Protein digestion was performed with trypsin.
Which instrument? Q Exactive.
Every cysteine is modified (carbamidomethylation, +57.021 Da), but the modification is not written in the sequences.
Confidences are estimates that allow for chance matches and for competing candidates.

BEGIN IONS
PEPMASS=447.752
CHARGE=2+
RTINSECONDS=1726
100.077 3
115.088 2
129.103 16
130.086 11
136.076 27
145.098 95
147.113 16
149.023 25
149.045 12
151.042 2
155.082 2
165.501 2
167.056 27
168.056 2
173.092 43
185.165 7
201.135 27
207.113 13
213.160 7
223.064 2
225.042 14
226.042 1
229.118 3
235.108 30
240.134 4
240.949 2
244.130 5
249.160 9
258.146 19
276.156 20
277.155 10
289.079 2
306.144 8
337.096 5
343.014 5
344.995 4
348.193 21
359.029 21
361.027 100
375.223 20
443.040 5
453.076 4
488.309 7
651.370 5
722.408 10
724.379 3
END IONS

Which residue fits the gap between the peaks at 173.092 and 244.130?
A difference of 71.038 is observed; it matches alanine (A), residue mass 71.037.

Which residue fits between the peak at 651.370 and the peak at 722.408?
Observed difference: 71.038. Matching residue: alanine (A). Residue mass: 71.037.

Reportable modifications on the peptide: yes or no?
None.

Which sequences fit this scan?
TAAYIVEK, 99%

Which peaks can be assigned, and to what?
147.113 y(1)+ +K
276.156 y(2)+ +E
375.223 y(3)+ +V
488.309 y(4)+ +I
651.370 y(5)+ +Y
722.408 y(6)+ +A
173.092 b(2)+ +TA
244.130 b(3)+ +A
129.103 y(1)-H2O+
130.086 y(1)-NH3+
258.146 y(2)-H2O+
155.082 b(2)-H2O+
145.098 a(2)+
185.165 internal IV-CO
207.113 internal AY-CO
213.160 internal IV
229.118 internal VE
235.108 internal AY
249.160 internal YI-CO
277.155 internal YI
306.144 internal AAY
348.193 internal AYI
136.076 Y immonium

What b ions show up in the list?
b2 and b3.

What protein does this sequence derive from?
Maltose/maltodextrin transport system permease protein (HMPREF9195_02127, A0AA87NQ75, Treponema medium), residues 127 to 134.

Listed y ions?
y1, y2, y3, y4, y5 and y6.

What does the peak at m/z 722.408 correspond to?
m/z: 722.408 | Ion: y(6)+ | Description: the last 6 residues (AYIVEK), charge 1+